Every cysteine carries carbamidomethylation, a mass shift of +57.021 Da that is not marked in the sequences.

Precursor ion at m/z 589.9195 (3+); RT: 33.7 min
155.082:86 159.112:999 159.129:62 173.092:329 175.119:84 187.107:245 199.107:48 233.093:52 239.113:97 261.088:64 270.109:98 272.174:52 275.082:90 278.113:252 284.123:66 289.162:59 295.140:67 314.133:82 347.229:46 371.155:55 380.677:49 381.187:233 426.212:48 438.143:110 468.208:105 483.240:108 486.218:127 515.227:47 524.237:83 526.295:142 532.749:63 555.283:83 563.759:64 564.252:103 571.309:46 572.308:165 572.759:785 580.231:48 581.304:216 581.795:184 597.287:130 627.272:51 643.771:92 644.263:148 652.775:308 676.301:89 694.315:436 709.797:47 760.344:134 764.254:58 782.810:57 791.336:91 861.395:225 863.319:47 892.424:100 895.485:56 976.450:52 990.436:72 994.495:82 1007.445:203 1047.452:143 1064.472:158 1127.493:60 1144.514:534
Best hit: SVYNCPGETYNGHNR
Confidence in the match: very high, 99%
Other contenders: nothing close
Modified residues: only the fixed ones
Formula: C73H106N24O26S
Calculated mass: 1766.7431 Da
Mass error: -3.6 ppm
Cleavages seen: 12 of 14
Protein: Alpha-N-acetylglucosaminidase (Naglu, G3HLX3)
Protein positions: 499-513
Taxon: Cricetulus griseus
Observed mass: 1766.737 Da
Order not shown by the fragments: S1-V2, G12-H13
Fragment matches:
155.082 86 int PG
159.112 999 a2
159.129 62 n/a
173.092 329 n/a
175.119 84 y1
187.107 245 b2
199.107 48 n/a
233.093 52 n/a
239.113 97 n/a
261.088 64 n/a
270.109 98 n/a
272.174 52 n/a
275.082 90 int NC
278.113 252 int YN
284.123 66 int PGE
289.162 59 y2
295.140 67 n/a
314.133 82 n/a
347.229 46 n/a
371.155 55 n/a
380.677 49 y6 2+
381.187 233 n/a
426.212 48 n/a
438.143 110 int YNC
468.208 105 n/a
483.240 108 y4
486.218 127 n/a
515.227 47 y9-H2O 2+
524.237 83 y9 2+
526.295 142 n/a
532.749 63 n/a
555.283 83 n/a
563.759 64 y10-H2O 2+
564.252 103 y10-NH3 2+
571.309 46 n/a
572.308 165 n/a
572.759 785 y10 2+
580.231 48 n/a
581.304 216 n/a
581.795 184 n/a
597.287 130 y5
627.272 51 n/a
643.771 92 y11-H2O 2+
644.263 148 y11-NH3 2+
652.775 308 y11 2+
676.301 89 n/a
694.315 436 n/a
709.797 47 y12 2+
760.344 134 y6
764.254 58 n/a
782.810 57 y13-NH3 2+
791.336 91 y13 2+
861.395 225 y7
863.319 47 n/a
892.424 100 n/a
895.485 56 n/a
976.450 52 n/a
990.436 72 y8
994.495 82 n/a
1007.445 203 n/a
1047.452 143 y9
1064.472 158 n/a
1127.493 60 y10-NH3
1144.514 534 y10
Likely interfering peptide: HTAAPTDPTDGP [z=2] - 173.092 is y2; 239.113 is b2; 381.187 is b4; 486.218 is y5; 694.315 is b7; 1007.445 is b10

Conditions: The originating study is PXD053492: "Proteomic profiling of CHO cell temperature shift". Organism of origin: Cricetulus griseus. Sample details: strain: CHO-K1 (monoclonal antibody producing); material: cells; medium: SFM-II; treatment: 37 °C (no shift). The peptides result from digestion with trypsin. The measurements used Orbitrap Eclipse as the mass spectrometer and HCD for fragmentation.